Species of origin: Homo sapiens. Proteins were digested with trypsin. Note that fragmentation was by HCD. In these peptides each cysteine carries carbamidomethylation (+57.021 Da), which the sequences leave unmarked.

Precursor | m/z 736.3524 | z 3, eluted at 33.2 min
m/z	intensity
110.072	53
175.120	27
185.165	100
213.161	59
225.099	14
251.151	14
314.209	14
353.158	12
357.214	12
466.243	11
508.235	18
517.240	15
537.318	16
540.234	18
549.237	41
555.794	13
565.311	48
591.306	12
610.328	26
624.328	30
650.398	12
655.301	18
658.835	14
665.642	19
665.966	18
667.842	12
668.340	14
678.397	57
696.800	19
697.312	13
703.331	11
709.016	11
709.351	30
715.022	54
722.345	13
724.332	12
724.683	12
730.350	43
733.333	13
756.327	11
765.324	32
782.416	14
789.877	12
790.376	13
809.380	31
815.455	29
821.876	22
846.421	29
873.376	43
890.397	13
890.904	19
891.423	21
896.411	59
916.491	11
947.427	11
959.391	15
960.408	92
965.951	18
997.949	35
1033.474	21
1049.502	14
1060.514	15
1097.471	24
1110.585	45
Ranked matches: {"VLTNHIHTGHHSSMFWM[+15.9949]R": "99%"}
Chemical formula: C97H143N31O25S2
Theoretical neutral mass: 2206.0313 Da
Precursor mass error: +1.9 ppm
Share of listed intensity explained: 83%
Bonds covered: 13 of 17
Protein: Protein arginine N-methyltransferase 5 (PRMT5, O14744)
Residues: 137-154
Labelled peaks: a2 = 185.165, y7 = 960.408, b2 = 213.161, y7-CH4SO = 896.411, b6 = 678.397, precursor-CH4SO 3+ = 715.022, imm H = 110.072, b5 = 565.311, b10 = 1110.585, y6 = 873.376, precursor-H2O 3+ = 730.350, y8 2+ = 549.237, y16 2+ = 997.949, y12 2+ = 765.324, y6-CH4SO = 809.380, b11 2+ = 624.328, b7 = 815.455, y1 = 175.120, y8 = 1097.471, y13 2+ = 821.876, y8-CH4SO = 1033.474, y11 2+ = 696.800, y14 2+ 13C = 890.904, y8-H2O 2+ = 540.234, y3 = 508.235, y16-CH4SO 2+ = 965.951, y4 = 655.301, a5 = 537.318, y8-CH4SO 2+ = 517.240, b12-H2O 2+ = 658.835, b12 2+ 13C = 668.340, HS internal = 225.099, b3 = 314.209, HI internal = 251.151, y5-CH4SO = 722.345, y12-CH4SO 2+ = 733.333, b10 2+ = 555.794, y13-CH4SO 2+ 13C = 790.376, y14 2+ = 890.397, TNH internal = 353.158, y4-CH4SO = 591.306, b12 2+ = 667.842, y13-CH4SO 2+ = 789.877, a6 = 650.398, y17 3+ = 703.331, LTNH internal = 466.243, y12-H2O 2+ = 756.327, y15 2+ = 947.427